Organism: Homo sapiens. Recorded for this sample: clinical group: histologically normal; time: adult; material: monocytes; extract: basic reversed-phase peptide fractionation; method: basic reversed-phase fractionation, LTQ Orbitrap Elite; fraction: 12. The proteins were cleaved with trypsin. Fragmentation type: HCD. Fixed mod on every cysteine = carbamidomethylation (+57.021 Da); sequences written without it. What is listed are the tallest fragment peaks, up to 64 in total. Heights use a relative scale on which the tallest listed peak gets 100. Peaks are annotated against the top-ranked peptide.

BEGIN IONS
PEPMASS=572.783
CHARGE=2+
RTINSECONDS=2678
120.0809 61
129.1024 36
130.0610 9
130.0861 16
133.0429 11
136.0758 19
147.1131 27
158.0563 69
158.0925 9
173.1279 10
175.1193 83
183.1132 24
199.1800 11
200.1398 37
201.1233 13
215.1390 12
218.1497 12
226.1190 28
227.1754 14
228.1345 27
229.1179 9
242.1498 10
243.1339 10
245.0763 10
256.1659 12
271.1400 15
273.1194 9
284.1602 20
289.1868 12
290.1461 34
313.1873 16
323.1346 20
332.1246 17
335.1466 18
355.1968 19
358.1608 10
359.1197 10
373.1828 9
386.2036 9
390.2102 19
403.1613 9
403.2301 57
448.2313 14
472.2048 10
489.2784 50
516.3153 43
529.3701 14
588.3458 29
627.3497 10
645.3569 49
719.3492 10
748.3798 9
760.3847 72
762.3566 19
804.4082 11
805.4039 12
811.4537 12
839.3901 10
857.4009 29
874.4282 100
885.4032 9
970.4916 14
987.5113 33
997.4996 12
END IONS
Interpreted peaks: 175.12 y(1) +R | 290.15 y(2) +D | 403.23 y(3) +L | 516.32 y(4) +I | 645.36 y(5) +E | 760.38 y(6) +D | 874.43 y(7) +N | 987.51 y(8) +L | 158.06 b(1) +(carb)-N | 271.14 b(2) +L | 158.09 y(1)-NH3 | 273.12 y(2)-NH3 | 386.20 y(3)-NH3 | 627.35 y(5)-H2O | 857.40 y(7)-NH3 | 970.49 y(8)-NH3 | 130.06 a(1) | 199.18 internal IL-CO | 200.14 internal LN-CO | 201.12 internal LD-CO | 215.14 internal EI-CO | 227.18 internal IL | 228.13 internal LN | 229.12 internal LD | 243.13 internal EI | 245.08 internal DE | 358.16 internal DEI | 359.12 internal NDE | 472.20 internal LNDE
Top hit: (carb)-NLNDEILDR, probability 99%
Mods: carbamylation on the N-terminus
Elemental formula: C46H77N15O19
Matched intensity: 56%
Bond coverage: 8 of 8
Protein match: Sulfotransferase 1B1 (SULT1B1, O43704)
Residues: 215-223
Order not shown by the fragments: none